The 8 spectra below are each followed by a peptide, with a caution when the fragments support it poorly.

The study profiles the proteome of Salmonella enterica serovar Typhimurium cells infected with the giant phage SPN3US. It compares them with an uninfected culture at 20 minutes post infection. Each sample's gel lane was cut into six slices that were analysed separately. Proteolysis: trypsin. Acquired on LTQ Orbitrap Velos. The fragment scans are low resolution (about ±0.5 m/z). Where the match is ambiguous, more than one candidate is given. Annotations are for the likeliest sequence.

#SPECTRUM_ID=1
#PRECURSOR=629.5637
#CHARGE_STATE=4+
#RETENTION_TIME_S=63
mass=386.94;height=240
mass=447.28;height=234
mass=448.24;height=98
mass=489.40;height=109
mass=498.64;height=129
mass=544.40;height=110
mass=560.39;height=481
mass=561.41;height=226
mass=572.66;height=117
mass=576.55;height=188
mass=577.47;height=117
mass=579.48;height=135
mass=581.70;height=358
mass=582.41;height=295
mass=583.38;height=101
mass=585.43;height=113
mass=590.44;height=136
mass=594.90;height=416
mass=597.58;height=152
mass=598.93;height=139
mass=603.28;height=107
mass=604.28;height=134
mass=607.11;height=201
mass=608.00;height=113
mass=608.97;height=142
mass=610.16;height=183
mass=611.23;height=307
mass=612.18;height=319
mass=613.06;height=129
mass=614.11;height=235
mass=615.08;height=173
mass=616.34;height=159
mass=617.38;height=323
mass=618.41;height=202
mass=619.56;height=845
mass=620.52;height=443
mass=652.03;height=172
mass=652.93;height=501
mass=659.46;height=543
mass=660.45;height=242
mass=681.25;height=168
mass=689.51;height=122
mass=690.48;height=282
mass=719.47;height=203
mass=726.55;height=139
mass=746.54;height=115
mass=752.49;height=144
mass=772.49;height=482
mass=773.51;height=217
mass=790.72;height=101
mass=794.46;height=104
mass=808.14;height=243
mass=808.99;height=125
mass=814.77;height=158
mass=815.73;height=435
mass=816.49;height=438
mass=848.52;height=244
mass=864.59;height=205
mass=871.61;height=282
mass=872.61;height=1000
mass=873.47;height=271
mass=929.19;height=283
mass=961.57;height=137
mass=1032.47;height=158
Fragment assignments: nothing assigned
Putative peptide: unidentified
Observed mass: 2514.226 Da

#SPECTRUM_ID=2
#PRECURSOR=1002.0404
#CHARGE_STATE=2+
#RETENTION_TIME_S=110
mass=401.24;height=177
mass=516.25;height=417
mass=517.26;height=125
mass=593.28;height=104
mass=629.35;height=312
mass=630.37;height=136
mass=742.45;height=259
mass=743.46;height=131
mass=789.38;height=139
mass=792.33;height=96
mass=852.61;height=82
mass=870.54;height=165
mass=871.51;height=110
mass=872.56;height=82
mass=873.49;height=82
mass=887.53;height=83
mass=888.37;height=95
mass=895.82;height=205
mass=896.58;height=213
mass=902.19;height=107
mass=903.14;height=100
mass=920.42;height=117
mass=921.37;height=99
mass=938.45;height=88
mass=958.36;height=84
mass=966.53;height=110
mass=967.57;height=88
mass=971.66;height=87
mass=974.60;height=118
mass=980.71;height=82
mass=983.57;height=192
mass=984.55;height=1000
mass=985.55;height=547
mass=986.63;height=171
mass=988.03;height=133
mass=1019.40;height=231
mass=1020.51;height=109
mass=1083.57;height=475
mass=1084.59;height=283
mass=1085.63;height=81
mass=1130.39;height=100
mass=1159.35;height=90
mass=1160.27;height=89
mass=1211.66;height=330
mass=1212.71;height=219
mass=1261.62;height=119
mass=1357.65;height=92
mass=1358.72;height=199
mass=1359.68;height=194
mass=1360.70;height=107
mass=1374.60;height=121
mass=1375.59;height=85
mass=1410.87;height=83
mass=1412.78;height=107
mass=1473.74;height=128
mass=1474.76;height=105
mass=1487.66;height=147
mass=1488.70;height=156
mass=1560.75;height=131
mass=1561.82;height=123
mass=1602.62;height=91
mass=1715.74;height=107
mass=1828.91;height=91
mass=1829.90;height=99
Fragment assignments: nothing assigned
Putative peptide: no peptide assigned
Observed mass: 2002.066 Da

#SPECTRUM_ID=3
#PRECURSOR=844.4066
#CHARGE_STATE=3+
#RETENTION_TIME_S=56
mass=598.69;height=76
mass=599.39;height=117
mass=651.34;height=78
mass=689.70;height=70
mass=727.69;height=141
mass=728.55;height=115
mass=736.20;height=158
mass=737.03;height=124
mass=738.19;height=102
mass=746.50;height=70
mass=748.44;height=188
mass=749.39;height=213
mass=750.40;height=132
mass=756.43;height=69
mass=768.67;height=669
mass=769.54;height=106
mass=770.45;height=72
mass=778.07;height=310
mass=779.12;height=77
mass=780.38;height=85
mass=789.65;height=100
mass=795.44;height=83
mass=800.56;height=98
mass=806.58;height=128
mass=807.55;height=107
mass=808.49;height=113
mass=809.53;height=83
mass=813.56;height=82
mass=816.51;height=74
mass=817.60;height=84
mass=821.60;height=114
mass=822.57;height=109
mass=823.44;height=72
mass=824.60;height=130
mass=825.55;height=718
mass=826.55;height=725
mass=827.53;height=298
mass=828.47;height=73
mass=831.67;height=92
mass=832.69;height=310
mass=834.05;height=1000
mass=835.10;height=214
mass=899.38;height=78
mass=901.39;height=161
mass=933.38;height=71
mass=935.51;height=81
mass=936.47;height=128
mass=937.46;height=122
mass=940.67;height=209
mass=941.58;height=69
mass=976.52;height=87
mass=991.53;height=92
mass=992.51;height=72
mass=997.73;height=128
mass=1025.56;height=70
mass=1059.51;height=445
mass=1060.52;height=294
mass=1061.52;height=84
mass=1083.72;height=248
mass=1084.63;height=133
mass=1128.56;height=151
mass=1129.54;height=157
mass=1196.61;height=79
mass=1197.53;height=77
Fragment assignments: nothing assigned
Putative peptide: no peptide assigned
Observed mass: 2530.198 Da

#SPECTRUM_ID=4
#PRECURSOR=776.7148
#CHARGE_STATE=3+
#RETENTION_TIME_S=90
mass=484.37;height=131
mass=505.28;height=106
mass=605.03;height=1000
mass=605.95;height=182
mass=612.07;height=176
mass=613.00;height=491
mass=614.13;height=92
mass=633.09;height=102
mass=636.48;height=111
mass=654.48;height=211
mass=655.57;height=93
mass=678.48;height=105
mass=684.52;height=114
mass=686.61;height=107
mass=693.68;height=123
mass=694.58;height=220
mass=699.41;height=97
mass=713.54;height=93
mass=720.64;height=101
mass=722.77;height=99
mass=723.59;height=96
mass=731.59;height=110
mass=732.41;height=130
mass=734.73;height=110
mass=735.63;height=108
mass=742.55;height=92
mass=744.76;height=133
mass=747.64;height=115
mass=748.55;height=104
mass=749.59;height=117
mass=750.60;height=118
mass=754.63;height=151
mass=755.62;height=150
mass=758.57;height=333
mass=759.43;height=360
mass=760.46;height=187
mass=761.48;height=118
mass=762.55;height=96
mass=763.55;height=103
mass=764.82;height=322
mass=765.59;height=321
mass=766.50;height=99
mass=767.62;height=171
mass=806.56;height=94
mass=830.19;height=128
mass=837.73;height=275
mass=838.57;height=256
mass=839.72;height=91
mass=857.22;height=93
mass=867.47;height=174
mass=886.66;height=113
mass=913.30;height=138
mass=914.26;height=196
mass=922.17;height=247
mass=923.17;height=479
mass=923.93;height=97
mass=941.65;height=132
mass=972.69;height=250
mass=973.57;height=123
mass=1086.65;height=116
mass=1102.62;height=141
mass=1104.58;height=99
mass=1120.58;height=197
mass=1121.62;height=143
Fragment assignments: 484.37 b5; 505.28 y5; 613.00 y11++; 633.09 y6; 654.48 b7; 655.57 b7 M+1; 694.58 y12++; 731.59 b14++; 744.76 y13++; 867.47 y8; 923.17 y17++; 972.69 y18++; 1104.58 b11
Putative peptide: GTLLVGLEGTYPP[+15.9949]FSFQGEDGK (outside chance, 20%); or GTLLVGLEGTYP[+15.9949]PFSFQGEDGK (outside chance, 20%)
The fragments leave the site open.
Observed mass: 2327.123 Da

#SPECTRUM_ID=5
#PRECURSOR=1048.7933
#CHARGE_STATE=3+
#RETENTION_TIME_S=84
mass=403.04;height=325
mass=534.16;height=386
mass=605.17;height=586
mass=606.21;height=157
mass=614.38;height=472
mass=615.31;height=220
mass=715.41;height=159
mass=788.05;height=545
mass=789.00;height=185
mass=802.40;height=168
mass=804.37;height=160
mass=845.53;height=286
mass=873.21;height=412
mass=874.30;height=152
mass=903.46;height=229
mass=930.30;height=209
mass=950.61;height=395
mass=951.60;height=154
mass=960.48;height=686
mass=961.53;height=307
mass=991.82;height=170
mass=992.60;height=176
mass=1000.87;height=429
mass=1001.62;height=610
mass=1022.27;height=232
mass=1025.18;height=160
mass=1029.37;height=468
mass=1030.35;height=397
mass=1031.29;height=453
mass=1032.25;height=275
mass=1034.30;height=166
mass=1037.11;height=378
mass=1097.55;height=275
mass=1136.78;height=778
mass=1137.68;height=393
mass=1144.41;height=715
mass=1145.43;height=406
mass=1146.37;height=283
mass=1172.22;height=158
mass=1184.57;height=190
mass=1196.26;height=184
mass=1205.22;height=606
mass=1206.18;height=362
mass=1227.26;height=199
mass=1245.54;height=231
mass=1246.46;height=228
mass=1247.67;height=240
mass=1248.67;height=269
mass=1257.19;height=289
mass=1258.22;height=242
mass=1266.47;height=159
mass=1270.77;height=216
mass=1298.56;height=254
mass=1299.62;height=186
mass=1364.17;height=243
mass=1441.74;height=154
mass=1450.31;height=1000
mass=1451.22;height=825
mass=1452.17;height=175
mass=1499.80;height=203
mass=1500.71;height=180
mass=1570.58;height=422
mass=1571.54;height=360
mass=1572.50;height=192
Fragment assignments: 403.04 b3; 534.16 b4; 605.17 b5; 606.21 b5 M+1; 614.38 y6; 615.31 y6 M+1; 715.41 y7; 788.05 y15++; 802.40 y8; 845.53 y16++; 873.21 b7; 874.30 b7 M+1; 903.46 y9; 930.30 b8; 950.61 y18++; 960.48 y10; 961.53 y10 M+1; 1000.87 y19++; 1029.37 b9; 1097.55 y11; 1136.78 y22++; 1144.41 b10; 1145.43 b10 M+1; 1172.22 b21++; 1184.57 y12; 1196.26 y23-H2O++; 1205.22 y23++; 1245.54 b11; 1246.46 b11 M+1; 1257.19 b23-H2O++; 1266.47 b23++; 1270.77 y24++; 1298.56 y13; 1299.62 y13 M+1; 1364.17 b25++; 1450.31 b27++; 1499.80 b28++; 1570.58 b14; 1571.54 b14 M+1
Putative peptide: C[+39.9949]MQMAMHGVDTPIDYLNSHGTSTPVGDVK (probable, 85%)
Error: -7.6 ppm; Explained intensity: 66%; Bond coverage: 22 of 28; Observed mass: 3143.358 Da

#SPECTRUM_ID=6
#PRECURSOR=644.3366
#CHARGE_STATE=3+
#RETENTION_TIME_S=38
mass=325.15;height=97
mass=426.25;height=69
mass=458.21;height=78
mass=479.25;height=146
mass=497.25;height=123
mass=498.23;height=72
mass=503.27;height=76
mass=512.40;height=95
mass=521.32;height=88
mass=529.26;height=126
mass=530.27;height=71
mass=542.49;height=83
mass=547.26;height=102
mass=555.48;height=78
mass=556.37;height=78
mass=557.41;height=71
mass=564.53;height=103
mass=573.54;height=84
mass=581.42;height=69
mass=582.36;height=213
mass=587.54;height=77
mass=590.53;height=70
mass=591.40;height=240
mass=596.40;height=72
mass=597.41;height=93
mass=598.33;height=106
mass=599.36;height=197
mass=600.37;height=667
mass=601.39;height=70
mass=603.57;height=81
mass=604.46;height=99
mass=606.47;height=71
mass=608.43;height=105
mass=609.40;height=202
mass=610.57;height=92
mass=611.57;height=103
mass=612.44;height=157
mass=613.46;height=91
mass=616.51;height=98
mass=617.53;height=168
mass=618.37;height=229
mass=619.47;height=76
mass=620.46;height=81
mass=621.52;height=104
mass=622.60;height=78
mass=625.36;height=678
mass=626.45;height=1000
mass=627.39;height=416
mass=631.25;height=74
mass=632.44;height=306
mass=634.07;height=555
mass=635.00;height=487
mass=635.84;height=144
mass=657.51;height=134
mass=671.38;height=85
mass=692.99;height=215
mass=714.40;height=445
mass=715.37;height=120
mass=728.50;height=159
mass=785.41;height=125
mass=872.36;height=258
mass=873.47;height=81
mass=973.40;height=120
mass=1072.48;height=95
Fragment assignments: 458.21 b5-H2O; 521.32 b12-H2O++; 529.26 b6-H2O or y5-NH3; 547.26 b6; 618.37 b7; 619.47 b7 M+1; 625.36 y6-H2O; 657.51 y14++; 692.99 y15++; 714.40 y7; 728.50 y16++; 785.41 y8; 872.36 y9; 873.47 y9 M+1
Putative peptide: ATTTTAAPTATASAAPVQTAK (probable, 90%)
Chemical formula: C81H139N23O31; Error: -6.6 ppm; Explained intensity: 26%; Bond coverage: 6 of 20; Observed mass: 1929.988 Da

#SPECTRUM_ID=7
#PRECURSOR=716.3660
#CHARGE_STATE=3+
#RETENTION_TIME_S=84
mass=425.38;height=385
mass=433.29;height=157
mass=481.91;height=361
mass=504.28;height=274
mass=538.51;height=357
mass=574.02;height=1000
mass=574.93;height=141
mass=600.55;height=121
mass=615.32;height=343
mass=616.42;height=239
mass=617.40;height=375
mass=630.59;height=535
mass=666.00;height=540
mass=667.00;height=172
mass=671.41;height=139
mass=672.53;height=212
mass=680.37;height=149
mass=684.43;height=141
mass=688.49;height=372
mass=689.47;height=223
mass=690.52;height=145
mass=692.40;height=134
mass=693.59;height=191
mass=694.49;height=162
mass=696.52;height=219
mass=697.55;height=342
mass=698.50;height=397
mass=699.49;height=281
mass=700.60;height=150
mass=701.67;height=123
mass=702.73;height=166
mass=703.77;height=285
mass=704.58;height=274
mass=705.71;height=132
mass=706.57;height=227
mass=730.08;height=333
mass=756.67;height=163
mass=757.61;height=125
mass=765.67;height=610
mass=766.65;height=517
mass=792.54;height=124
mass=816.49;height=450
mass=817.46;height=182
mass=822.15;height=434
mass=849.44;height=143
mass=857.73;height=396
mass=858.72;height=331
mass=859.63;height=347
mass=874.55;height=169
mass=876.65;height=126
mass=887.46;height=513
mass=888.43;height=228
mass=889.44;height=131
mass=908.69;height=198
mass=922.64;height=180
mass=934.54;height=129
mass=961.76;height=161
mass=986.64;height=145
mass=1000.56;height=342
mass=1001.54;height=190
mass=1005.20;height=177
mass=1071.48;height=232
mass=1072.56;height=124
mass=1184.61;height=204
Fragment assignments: 425.38 b7++; 433.29 y3; 481.91 b8++; 504.28 y4; 538.51 b9++; 574.02 b10++; 615.32 b5; 617.40 y5; 630.59 b11++; 666.00 b12++; 671.41 y6-NH3; 688.49 y6; 730.08 b13++; 765.67 b14++; 816.49 y7; 817.46 y7 M+1; 822.15 b15++; 849.44 b7; 857.73 b16++; 887.46 y8; 888.43 y8 M+1; 934.54 a8; 961.76 y17++; 986.64 b18++; 1000.56 y9; 1001.54 y9 M+1; 1005.20 y18++
Putative peptide: HSFNEPHILAIAQAIAEER as its M+1 isotope (probable, 85%)
Chemical formula: C95H148N28O29; Explained intensity: 55%; Bond coverage: 14 of 18; Observed mass: 2146.076 Da (M+1 peak)

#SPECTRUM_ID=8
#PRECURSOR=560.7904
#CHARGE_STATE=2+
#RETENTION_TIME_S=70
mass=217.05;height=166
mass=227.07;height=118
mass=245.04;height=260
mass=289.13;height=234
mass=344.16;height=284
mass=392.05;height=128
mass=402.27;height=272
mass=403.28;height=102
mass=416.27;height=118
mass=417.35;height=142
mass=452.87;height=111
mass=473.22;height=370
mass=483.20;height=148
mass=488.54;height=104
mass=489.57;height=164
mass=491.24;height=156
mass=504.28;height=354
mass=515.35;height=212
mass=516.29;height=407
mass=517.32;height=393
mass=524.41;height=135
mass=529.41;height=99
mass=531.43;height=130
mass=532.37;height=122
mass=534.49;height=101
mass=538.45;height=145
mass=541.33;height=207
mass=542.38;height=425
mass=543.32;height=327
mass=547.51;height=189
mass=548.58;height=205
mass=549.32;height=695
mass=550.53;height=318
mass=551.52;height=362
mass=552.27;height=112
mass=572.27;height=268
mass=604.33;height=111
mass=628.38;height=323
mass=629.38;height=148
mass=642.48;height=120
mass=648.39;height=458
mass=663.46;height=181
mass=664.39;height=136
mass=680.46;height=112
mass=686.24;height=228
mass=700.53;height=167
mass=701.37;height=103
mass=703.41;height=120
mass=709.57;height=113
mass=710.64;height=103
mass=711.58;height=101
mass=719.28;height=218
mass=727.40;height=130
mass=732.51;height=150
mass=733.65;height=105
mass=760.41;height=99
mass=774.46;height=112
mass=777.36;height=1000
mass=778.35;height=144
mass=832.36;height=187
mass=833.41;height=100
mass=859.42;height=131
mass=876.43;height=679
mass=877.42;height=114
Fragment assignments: 217.05 a2; 227.07 b2-H2O; 245.04 b2; 289.13 y2; 344.16 b3; 402.27 y3; 403.28 y3 M+1; 473.22 b4; 549.32 y4; 551.52 parent-H2O++; 572.27 b5; 648.39 y5; 719.28 b6; 760.41 y6-NH3; 777.36 y6; 778.35 y6 M+1; 832.36 b7; 833.41 b7 M+1; 859.42 y7-NH3; 876.43 y7; 877.42 y7 M+1
Putative peptide: [+26.0157]-AM[+15.9949]VEVFLNR (probable, 90%)
Error: -7.5 ppm; Explained intensity: 45%; Bond coverage: 6 of 8; Observed mass: 1119.566 Da